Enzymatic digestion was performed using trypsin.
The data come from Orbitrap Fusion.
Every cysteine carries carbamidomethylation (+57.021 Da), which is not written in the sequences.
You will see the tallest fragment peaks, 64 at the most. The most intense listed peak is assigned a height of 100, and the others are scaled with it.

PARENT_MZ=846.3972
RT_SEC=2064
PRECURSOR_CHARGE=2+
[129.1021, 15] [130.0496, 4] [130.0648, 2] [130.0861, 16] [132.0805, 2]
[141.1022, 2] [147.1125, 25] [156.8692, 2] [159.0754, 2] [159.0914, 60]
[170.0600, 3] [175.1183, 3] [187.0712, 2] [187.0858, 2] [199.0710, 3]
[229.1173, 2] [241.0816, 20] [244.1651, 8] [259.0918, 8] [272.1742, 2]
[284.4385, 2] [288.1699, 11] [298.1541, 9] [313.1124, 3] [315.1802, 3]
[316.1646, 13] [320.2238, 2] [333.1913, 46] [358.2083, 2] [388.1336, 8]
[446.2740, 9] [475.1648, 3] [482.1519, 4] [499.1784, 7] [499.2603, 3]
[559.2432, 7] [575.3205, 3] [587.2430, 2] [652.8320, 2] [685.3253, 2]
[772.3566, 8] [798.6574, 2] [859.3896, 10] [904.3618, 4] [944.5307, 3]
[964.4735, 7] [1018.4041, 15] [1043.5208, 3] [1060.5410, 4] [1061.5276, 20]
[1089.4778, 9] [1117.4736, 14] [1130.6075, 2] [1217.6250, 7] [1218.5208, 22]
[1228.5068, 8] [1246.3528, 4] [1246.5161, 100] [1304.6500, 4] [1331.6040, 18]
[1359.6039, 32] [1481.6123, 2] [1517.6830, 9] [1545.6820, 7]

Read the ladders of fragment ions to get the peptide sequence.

For the precursor at m/z 846.3972 in charge state 2+, the neutral mass is 1690.780 Da.

The y ladder begins at 19.018 (water plus a proton) and is read from the C-terminus:
y1 147.1125: +128.0947 = K
y2 333.1913: +186.0788 = W
y3 446.2740: +113.0827 = L/I
y4 575.3205: +129.0465 = E
y 944.5307: +369.2102 = an unread stretch
y 1217.6250: +273.0943 = a gap that fits S + W (order open)
y 1304.6500: +87.0250 = S
Difference between MH+ and the last y ion: 387.14 = an unread stretch

b ladder, read from the N-terminal end, beginning with a proton (1.007):
b1 130.0496: +129.0423 = a gap consistent with E
b2 259.0918: +129.0422 = E
b3 388.1336: +129.0418 = E
b4 475.1648: +87.0312 = S
b 904.3618: +429.1970 = an unread stretch
b 1018.4041: +114.0423 = N
b 1117.4736: +99.0695 = V
b 1246.5161: +129.0425 = E
b 1359.6039: +113.0878 = L/I
b 1545.6820: +186.0781 = W
MH+ - H2O - last b ion: 128.09 = K

From b 904.3618, y 944.5307 and the neutral mass: 156.10 = R

The steps fix [129.0423]EES[273.0943]RNVELWK, where a mass stands for residues that they leave open. L = Leu or Ile.

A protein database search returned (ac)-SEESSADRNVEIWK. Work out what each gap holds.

129.0423 Da is (ac)-S, whose residues add up to 129.043.
273.0943 Da is SAD, whose residues add up to 273.096.
Total: 1690.780 Da calculated, 1690.780 Da from the precursor.

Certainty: 0.99
Fragment ions:
1246.5161: b11
159.0914: imm. W
333.1913: y2
1359.6039: b12
147.1125: y1
1218.5208: a11
241.0816: b2-H2O
1331.6040: a12
130.0861: y1-NH3
129.1021: y1-H2O
1018.4041: b9
1117.4736: b10
316.1646: y2-NH3
1089.4778: a10
446.2740: y3
1517.6830: a13
1228.5068: b11-H2O
259.0918: b2
388.1336: b3
1217.6250: y10
1545.6820: b13
559.2432: b10^2+
904.3618: b8
1304.6500: y11
130.0496: b1
944.5307: y7
475.1648: b4
575.3205: y4
315.1802: y2-H2O
499.2603: internal RNVE
187.0712: internal AD
652.8320: y11^2+
229.1173: internal VE
159.0754: internal SA